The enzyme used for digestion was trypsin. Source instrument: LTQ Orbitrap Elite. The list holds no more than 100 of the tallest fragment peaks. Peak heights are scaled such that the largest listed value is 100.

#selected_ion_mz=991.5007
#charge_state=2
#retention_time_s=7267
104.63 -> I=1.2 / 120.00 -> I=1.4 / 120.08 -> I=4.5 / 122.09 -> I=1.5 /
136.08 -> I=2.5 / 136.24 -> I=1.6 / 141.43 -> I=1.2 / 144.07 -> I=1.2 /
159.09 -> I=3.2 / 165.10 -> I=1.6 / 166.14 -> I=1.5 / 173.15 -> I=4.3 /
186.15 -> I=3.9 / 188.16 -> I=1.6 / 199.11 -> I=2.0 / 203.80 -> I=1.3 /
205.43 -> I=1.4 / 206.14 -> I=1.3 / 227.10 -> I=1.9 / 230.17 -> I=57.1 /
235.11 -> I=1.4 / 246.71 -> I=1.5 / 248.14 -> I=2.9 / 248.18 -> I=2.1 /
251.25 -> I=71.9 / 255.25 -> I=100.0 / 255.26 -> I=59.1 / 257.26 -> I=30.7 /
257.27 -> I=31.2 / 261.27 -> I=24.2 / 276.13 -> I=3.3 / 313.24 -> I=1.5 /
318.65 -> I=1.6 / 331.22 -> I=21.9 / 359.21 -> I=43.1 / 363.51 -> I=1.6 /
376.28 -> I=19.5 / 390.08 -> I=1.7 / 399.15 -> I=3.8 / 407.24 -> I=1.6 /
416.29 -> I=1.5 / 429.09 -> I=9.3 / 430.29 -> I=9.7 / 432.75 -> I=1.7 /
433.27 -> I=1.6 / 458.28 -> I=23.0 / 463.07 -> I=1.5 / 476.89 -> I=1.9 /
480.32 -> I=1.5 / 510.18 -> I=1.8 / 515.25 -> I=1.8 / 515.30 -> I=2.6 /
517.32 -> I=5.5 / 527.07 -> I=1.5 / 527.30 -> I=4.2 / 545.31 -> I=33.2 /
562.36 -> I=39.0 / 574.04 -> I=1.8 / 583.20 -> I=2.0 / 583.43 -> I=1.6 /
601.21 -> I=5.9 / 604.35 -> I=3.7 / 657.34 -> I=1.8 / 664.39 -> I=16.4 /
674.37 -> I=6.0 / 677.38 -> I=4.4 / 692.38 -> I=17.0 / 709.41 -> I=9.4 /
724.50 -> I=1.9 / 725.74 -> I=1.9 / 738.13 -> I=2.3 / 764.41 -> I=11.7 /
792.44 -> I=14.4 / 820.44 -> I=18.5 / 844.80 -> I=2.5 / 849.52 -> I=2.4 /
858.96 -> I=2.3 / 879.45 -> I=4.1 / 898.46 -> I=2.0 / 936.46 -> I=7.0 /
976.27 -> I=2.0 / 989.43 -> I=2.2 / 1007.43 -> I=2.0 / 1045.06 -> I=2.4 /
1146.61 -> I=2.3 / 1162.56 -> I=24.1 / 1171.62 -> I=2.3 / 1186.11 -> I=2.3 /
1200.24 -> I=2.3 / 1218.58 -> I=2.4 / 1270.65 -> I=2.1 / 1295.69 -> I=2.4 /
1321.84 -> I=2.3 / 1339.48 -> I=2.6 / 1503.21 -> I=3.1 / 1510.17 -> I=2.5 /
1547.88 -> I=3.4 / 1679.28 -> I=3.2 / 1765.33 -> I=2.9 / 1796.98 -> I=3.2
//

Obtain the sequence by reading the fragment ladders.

For the precursor at m/z 991.5007 in charge state 2+, the neutral mass is 1980.987 Da.

Here is the y series, read from the C-terminus and starting from water plus a proton (19.018):
y1 376.28: +357.26 = K(+229.16)
y2 562.36: +186.08 = W
y3 677.38: +115.02 = D
y4 764.41: +87.03 = S
y5 879.45: +115.04 = D
y6 936.46: +57.01 = G
y8 1162.56: +226.10 = tentatively E + P, order unknown
Subtract the last y ion from the whole peptide (MH+): 819.43 = residues not identified by this step

We read the b series from the N-terminus, starting from a proton (1.007):
b1 359.21: +358.20 = E with the terminal +229.16
b2 458.28: +99.07 = V
b3 545.31: +87.03 = S
b4 692.38: +147.07 = F
b5 820.44: +128.06 = Q
b? 1218.58: +398.14 = residues not identified by this step

These steps get as far as [+229.1629]-EVSFQ[gap 226.10]GDSDWK[+229.1629], leaving the gaps open.

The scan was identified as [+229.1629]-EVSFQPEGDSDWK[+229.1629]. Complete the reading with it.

PE weighs 226.095, for the gap of 226.10.
Its calculated mass is 1980.983 Da, and the precursor gives 1980.987.

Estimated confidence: 99%
Peak identities: 120.08 -> immonium F | 159.09 -> immonium W | 230.17 -> whole tag | 331.22 -> a1+ | 359.21 -> b1+ | 376.28 -> y1+ | 399.15 -> int(PEGD) | 430.29 -> a2+ | 458.28 -> b2+ | 517.32 -> a3+ | 527.30 -> b3-H2O+ | 545.31 -> b3+ | 562.36 -> y2+ | 601.21 -> int(PEGDSD) | 664.39 -> a4+ | 674.37 -> b4-H2O+ | 677.38 -> y3+ | 692.38 -> b4+ | 764.41 -> y4+ | 792.44 -> a5+ | 820.44 -> b5+ | 879.45 -> y5+ | 936.46 -> y6+ | 1162.56 -> y8+ | 1218.58 -> b9+